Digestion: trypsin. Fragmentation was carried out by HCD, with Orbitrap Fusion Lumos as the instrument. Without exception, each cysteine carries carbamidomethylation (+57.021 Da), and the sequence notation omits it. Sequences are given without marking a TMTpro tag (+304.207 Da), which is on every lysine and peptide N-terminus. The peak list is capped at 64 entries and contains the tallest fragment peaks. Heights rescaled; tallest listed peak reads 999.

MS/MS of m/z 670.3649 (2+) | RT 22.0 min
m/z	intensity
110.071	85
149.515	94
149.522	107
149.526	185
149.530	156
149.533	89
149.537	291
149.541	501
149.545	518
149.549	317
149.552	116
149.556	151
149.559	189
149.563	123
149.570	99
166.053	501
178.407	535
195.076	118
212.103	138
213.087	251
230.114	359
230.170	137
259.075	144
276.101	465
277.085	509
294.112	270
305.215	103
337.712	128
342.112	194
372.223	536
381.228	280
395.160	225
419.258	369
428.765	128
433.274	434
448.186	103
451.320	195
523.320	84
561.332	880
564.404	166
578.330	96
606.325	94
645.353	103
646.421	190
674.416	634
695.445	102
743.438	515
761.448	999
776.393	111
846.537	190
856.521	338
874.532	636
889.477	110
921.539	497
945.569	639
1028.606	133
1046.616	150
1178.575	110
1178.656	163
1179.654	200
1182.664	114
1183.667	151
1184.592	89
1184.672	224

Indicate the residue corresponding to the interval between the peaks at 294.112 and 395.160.
The interval measures 101.048 and matches threonine (T), residue mass 101.048.

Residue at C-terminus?
Methionine [M].

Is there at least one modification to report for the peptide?
Yes, namely oxidation on M9.

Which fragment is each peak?
y1 166.053, y2 294.112, y3 395.160, b1 433.274, b2 561.332, b3 674.416, b4 761.448, b5 874.532, b6 945.569, b7 1046.616, y2-CH4SO 230.114, y2-H2O 276.101, y2-NH3 277.085, y4-H2O 448.186, b4-H2O 743.438, b5-H2O 856.521, b7-H2O 1028.606, a3 646.421, a5 846.537, cleaved tag 305.215

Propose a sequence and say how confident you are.
  QQISLATQM(+15.99) (almost certain, 99%)

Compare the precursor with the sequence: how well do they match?
The expected m/z is 670.3642, making the error +1.1 ppm.